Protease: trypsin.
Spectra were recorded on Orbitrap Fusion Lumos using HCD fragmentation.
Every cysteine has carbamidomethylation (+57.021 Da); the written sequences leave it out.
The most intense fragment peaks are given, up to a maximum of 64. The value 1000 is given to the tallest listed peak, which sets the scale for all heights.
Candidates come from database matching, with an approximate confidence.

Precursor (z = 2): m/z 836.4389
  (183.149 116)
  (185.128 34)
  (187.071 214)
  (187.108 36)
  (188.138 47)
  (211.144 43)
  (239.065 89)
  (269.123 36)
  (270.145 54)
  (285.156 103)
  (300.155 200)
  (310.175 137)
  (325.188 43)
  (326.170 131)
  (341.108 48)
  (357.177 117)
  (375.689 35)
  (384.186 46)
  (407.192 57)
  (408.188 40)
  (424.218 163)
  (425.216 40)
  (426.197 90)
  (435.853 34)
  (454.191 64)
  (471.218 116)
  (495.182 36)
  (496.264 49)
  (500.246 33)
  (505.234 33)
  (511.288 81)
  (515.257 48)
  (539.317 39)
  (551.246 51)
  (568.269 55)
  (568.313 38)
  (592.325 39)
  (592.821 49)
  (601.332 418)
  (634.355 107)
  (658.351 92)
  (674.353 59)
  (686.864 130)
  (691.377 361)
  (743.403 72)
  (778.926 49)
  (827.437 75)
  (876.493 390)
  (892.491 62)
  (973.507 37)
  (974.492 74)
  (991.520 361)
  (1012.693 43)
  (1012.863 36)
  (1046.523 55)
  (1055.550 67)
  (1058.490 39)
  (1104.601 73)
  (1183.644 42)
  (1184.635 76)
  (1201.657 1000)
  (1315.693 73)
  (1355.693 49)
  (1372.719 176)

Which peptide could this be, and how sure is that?
DALGNPIDGKGPINYK
Certainty: very high

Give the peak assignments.
int(PI-CO) at 183.149; int(AL) at 185.128; b2 at 187.071; int(PI) at 211.144; int(GNP) at 269.123; int(LGN) at 285.156; b3 at 300.155; y2 at 310.175; int(NPI) at 325.188; int(PID) at 326.170; b4 at 357.177; y3-NH3 at 407.192; y3 at 424.218; b5-NH3 at 454.191; b5 at 471.218; y9^2 at 496.264; int(PIDGK) at 511.288; b6-NH3 at 551.246; b6 at 568.269; y11-H2O^2 at 592.325; y11-NH3^2 at 592.821; y11^2 at 601.332; y5 at 634.355; y12^2 at 658.351; y6-NH3 at 674.353; y13^2 at 686.864; y6 at 691.377; y14^2 at 743.403; y15^2 at 778.926; precursor-H2O^2 at 827.437; y8 at 876.493; y9-H2O at 973.507; y9-NH3 at 974.492; y9 at 991.520; y10 at 1104.601; y11-H2O at 1183.644; y11-NH3 at 1184.635; y11 at 1201.657; y12 at 1315.693; y13-NH3 at 1355.693; y13 at 1372.719

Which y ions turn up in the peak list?
y2, y3, y5, y6, y8, y9, y10, y11, y12, y13, y14 and y15.